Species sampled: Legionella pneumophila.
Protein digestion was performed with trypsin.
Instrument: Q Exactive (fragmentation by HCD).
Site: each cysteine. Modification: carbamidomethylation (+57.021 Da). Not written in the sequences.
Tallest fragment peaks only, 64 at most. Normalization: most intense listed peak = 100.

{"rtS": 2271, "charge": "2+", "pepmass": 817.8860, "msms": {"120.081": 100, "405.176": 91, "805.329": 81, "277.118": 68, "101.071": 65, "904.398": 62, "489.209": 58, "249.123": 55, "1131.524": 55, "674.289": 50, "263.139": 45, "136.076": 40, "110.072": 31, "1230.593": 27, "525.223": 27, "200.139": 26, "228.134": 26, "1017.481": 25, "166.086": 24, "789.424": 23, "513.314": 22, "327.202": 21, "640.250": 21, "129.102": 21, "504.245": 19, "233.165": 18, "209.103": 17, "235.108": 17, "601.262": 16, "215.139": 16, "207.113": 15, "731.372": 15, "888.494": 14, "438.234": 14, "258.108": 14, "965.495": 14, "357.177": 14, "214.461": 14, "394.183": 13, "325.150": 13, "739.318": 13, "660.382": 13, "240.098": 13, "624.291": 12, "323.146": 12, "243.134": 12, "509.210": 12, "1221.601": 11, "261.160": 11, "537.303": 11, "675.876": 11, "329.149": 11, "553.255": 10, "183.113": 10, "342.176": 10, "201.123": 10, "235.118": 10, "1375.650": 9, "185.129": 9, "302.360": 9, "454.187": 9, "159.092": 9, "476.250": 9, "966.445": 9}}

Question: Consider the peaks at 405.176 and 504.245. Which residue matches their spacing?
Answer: The residue mass of valine (V) is 99.068, which matches the gap of 99.069.

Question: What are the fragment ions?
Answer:
166.086,y1 +F
489.209,y4 +HAD
674.289,y6 +GQ
805.329,y7 +M
904.398,y8 +V
1017.481,y9 +L
1131.524,y10 +N
1230.593,y11 +V
277.118,b2 +FE
405.176,b3 +Q
504.245,b4 +V
731.372,b6 +NL
601.262,b5-NH3
249.123,a2
476.250,a4
200.139,QV-CO internal
209.103,HA internal
228.134,QV internal
240.098,EQ-H2O internal
258.108,EQ internal
323.146,GQH internal
327.202,VNL internal
342.176,QVN internal
357.177,EQV internal
394.183,GQHA internal
454.187,MGQH internal
101.071,immonium Q
110.072,immonium H
120.081,immonium F

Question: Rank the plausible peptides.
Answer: FEQVNLVMGQHADF
Confidence: 99%

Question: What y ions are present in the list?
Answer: y1, y4, y6, y7, y8, y9, y10 and y11.

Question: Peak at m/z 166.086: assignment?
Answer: m/z 166.086 is assigned as y1, that is, the last residue (F), charge 1+.

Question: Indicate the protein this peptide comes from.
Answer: Major outer membrane protein (NCTC12000_03173, A0A378K8U5), residues 137 to 150 (other genes whose proteins hold it: 5).

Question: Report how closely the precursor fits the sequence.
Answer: Taking 817.8852 as the calculated m/z, the error equals +1.0 ppm.